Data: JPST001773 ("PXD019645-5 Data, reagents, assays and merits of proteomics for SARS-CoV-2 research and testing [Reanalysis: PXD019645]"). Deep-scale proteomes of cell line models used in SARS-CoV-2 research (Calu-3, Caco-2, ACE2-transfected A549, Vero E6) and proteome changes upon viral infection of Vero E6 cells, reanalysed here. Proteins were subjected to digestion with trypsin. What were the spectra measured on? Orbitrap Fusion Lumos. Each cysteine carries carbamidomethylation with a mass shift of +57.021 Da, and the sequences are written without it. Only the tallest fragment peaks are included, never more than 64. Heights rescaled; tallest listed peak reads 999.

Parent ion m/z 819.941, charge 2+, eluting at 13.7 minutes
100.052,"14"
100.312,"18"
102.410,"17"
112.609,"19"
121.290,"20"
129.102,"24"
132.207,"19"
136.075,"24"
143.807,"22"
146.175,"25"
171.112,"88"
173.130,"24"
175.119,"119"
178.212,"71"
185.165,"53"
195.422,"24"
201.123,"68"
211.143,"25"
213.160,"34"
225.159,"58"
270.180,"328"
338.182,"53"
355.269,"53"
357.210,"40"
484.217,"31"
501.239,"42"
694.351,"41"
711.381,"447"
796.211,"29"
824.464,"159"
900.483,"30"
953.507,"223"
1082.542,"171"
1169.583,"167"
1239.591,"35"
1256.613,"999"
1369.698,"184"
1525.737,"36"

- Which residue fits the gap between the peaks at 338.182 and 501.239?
  The step is 163.057; tyrosine (Y) has residue mass 163.063 and matches it.

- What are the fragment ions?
  175.119 y1 | 338.182 y2 | 501.239 y3 | 711.381 y5 | 824.464 y6 | 953.507 y7 | 1082.542 y8 | 1169.583 y9 | 1256.613 y10 | 1369.698 y11 | 171.112 b2 | 270.180 b3 | 484.217 y3-NH3 | 694.351 y5-NH3 | 1239.591 y10-NH3 | 173.130 int. IS-CO | 185.165 int. VI-CO | 201.123 int. IS | 211.143 int. LP | 213.160 int. VI | 357.210 int. GVIS | 136.075 imm. Y

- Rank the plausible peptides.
  LGVISSEELPLYYR
ID confidence: high, 99%

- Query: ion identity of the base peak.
  The peak at m/z 1256.613 belongs to y10, i.e. the last 10 residues (SSEELPLYYR), charge 1+.

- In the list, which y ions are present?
  y1, y2, y3, y5, y6, y7, y8, y9, y10 and y11.

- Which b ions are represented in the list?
  b2 and b3.